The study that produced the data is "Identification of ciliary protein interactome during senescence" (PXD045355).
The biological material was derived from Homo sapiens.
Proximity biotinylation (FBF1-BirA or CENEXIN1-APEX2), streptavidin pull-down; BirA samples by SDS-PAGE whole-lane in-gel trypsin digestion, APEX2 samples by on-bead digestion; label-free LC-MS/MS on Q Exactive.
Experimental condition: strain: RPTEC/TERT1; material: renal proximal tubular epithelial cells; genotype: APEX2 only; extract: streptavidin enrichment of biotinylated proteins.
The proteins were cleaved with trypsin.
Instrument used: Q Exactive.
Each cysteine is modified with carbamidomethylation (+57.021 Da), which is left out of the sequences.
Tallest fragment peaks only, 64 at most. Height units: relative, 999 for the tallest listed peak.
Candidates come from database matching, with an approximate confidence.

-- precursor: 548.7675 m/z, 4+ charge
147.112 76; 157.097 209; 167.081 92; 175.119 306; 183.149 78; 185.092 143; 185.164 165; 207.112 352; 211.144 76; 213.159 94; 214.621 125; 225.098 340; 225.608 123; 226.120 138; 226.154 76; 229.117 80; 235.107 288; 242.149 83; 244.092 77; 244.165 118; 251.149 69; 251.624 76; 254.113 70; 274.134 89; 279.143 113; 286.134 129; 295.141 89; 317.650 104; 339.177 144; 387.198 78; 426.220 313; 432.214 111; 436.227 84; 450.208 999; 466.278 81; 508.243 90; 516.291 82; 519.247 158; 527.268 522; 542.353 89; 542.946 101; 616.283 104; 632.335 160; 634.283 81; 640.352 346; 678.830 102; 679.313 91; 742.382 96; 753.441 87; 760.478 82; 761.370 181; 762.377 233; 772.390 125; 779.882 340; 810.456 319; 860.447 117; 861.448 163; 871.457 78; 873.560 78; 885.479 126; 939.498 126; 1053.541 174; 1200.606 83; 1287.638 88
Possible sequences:
1. HSPQPSPSSSFNEGLLTGGHR, 0.99
Modifications: none; Calculated monoisotopic mass: 2191.0406 Da; Error: +0.1 ppm; Matched intensity: 59%; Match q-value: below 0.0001; Source protein: Angiomotin-like protein 2 (AMOTL2, Q9Y2J4); Species: Homo sapiens; Residues whose order the peaks leave open: H1-S2, P3-Q4, P7-S9, G18-H20
Annotation:
157.097 SP-CO internal
167.081 SP-H2O internal
175.119 y1
185.092 SP internal
207.112 SF-CO internal
225.098 b2
225.608 b4²⁺
226.120 PQ internal
235.107 SF internal
244.092 NE internal
274.134 b5²⁺
317.650 b6²⁺
426.220 y4
450.208 b4
527.268 y5
616.283 b6-H2O
640.352 y6
678.830 y13-H2O²⁺
753.441 y7
779.882 y15²⁺
810.456 y8
939.498 y9
1053.541 y10
1200.606 y11
1287.638 y12